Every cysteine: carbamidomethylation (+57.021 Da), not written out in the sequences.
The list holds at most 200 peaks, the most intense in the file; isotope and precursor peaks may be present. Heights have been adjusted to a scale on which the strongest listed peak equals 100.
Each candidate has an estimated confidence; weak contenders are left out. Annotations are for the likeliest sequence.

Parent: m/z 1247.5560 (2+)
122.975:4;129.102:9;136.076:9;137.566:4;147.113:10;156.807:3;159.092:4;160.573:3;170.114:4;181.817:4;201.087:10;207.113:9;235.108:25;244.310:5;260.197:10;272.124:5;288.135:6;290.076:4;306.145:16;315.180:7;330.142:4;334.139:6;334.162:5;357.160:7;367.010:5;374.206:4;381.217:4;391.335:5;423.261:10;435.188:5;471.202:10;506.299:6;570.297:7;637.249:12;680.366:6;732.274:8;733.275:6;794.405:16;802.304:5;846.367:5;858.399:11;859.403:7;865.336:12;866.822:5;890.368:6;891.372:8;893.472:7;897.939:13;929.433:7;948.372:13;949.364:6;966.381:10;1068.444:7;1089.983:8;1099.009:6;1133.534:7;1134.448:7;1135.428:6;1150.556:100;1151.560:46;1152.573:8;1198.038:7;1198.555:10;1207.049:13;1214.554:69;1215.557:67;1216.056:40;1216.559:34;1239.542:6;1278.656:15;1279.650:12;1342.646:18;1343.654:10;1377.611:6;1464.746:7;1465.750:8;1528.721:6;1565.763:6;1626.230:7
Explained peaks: 147.113 y1 +K, 260.197 y2 +I, 423.261 y3 +Y, 570.297 y4 +M(+15.99), 858.399 y7 +NSS, 1214.554 y10 +PCV, 1342.646 y11 +K, 1528.721 y12 +W, 929.433 y16++, 235.108 b2 +YA, 306.145 b3 +A, 435.188 b4 +E, 637.249 b6 +SD, 865.336 b9 +GGN, 966.381 b10 +T, 1377.611 b13 +WKP, 129.102 y1-H2O, 506.299 y4-CH4SO, 680.366 y6-CH4SO, 794.405 y7-CH4SO, 893.472 y8-CH4SO, 1150.556 y10-CH4SO, 1278.656 y11-CH4SO, 288.135 b3-H2O, 948.372 b10-H2O, 949.364 b10-NH3, 1134.448 b11-H2O, 1135.428 b11-NH3, 207.113 a2, 1215.557 prec-CH4SO++, 201.087 int. AE, 272.124 int. AAE, 315.180 int. WK, 330.142 int. GGNT, 357.160 int. PCV, 471.202 int. PCVN, 136.076 Y immonium, 159.092 W immonium, 859.403 y7 isotope, 1151.560 y10-CH4SO isotope, 1216.056 prec-CH4SO++ isotope, 1216.559 prec-CH4SO++ 2nd isotope, 1279.650 y11-CH4SO isotope, 1343.654 y11 isotope
Assignment: YAAESDGGNTWKPCVNSSM(+15.99)YIK (99%)
Mods: oxidation on M19; Formula: C107H160N28O37S2; Intensity explained: 77%; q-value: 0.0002; Residues whose order the peaks leave open: Y1-A2, S5-D6, G7-N9, C14-V15, N16-S18

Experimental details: Sample organism: Prevotella intermedia ATCC 25611 = DSM 20706. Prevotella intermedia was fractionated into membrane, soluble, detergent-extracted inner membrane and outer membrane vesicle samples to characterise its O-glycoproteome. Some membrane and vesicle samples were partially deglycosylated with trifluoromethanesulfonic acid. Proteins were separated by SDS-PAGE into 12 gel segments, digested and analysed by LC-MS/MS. Experimental condition: strain: ATCC 25611. Digestion: trypsin. Source instrument: Orbitrap Fusion Lumos.